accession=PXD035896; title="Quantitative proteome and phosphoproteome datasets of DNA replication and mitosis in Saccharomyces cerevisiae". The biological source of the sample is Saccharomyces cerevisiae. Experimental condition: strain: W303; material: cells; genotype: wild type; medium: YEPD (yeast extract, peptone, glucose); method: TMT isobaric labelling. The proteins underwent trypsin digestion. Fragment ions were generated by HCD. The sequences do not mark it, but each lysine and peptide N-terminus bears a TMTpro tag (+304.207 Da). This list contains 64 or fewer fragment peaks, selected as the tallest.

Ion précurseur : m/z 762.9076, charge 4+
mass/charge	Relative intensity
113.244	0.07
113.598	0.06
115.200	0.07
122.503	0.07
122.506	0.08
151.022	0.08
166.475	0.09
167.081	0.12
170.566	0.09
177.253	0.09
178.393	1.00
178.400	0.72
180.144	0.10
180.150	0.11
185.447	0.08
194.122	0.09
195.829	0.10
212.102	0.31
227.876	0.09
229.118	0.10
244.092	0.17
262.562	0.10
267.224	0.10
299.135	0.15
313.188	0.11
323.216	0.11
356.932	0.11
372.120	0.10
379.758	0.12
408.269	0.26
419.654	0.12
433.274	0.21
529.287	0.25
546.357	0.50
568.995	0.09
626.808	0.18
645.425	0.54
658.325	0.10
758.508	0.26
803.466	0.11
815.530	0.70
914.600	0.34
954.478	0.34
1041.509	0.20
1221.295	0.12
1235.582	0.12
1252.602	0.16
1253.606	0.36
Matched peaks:
m/z 529.287: y4
m/z 658.325: y5
m/z 954.478: y8
m/z 1041.509: y9
m/z 1252.602: y11
m/z 626.808: y11++
m/z 433.274: b1
m/z 546.357: b2
m/z 645.425: b3
m/z 758.508: b4
m/z 815.530: b5
m/z 914.600: b6
m/z 1235.582: y11-NH3
m/z 212.102: PN internal
m/z 229.118: DL internal
m/z 244.092: QD internal
m/z 299.135: SPN internal
Best match: QIVLGVQDLLDSPNPNSPAQEPAWR - highly likely
Modified residues: only the fixed ones | Error: +0.4 ppm | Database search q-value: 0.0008 | Protein's organism: Saccharomyces cerevisiae